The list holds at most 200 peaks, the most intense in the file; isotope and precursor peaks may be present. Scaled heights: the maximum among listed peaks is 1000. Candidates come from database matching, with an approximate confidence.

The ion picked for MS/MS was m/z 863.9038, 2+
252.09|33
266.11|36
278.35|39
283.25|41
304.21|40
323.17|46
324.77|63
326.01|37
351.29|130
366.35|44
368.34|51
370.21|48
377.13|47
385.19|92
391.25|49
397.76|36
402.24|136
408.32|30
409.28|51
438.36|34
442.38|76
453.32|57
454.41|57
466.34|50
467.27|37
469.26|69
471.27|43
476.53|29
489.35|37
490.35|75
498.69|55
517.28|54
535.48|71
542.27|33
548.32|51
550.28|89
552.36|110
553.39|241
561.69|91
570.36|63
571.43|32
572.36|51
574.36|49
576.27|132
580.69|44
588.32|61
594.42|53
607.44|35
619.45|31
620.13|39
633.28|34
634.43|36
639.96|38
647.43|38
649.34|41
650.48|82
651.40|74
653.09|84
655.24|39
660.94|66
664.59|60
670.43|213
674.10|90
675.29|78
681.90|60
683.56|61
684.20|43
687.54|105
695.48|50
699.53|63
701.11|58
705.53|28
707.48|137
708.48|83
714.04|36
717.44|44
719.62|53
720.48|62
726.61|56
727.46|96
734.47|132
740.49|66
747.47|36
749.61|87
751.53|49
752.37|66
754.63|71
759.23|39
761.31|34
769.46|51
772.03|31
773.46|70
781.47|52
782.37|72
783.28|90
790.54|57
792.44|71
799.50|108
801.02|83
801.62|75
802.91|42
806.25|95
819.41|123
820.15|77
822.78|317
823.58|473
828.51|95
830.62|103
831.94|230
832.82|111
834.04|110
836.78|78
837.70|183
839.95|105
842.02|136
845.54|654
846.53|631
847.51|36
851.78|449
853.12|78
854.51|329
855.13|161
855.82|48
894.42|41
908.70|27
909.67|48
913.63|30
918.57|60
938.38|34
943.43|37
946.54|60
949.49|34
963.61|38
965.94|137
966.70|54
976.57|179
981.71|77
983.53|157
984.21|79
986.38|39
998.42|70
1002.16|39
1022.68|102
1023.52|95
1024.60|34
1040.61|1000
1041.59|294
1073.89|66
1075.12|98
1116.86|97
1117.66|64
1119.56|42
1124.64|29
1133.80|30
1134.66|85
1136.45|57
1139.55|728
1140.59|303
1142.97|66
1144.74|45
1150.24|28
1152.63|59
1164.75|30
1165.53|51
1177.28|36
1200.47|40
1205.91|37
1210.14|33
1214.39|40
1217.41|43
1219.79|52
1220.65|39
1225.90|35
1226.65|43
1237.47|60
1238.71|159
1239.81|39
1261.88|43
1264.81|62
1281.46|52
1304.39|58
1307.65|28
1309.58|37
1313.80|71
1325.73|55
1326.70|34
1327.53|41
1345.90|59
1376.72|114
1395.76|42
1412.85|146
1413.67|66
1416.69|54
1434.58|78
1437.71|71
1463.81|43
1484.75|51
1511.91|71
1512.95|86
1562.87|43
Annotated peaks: 351.29 is y3 +GM(+15.99)K, 466.34 is y4 +D, 594.42 is y5 +Q, 707.48 is y6 +L, 854.51 is y7 +M(+15.99), 983.53 is y8 +E, 1040.61 is y9 +G, 1139.55 is y10 +V, 1238.71 is y11 +V, 1325.73 is y12 +S, 1412.85 is y13 +S, 1511.91 is y14 +V, 402.24 is b4, 489.35 is b5 +S, 588.32 is b6 +V, 687.54 is b7 +V, 1376.72 is b13, 576.27 is y5-H2O, 1395.76 is y13-NH3, 670.43 is b7-NH3, 727.46 is b8-NH3, 1562.87 is b15-H2O, 845.54 is a9, 855.13 is precursor-H2O++, 1041.59 is y9 M+1, 1140.59 is y10 M+1, 1239.81 is y11 M+1, 1326.70 is y12 M+1, 1413.67 is y13 M+1
Candidate peptides:
* QSVSSVVGEM(+15.99)LQDGM(+15.99)K (99%)
Modifications: oxidation on M10 and oxidation on M15
Chemical formula: C69H119N19O28S2
Intensity explained: 31%
Bond coverage: 12 of 15
Neutral mass: 1725.793 Da

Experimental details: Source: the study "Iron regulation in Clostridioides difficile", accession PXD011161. The origin of the sample is Clostridioides difficile 050-P50-2011. Recorded for this sample: material: cells (cytoplasmic proteome); genotype: wild type; treatment: high iron; dose: 15 µM iron; time: exponential growth phase; medium: Clostridium difficile minimal medium (CDMM). Proteins were cut into peptides with trypsin. The fragmentation method was CID, and the measurements were made on LTQ Orbitrap Elite. Expect fragment mass errors of up to 0.5 m/z.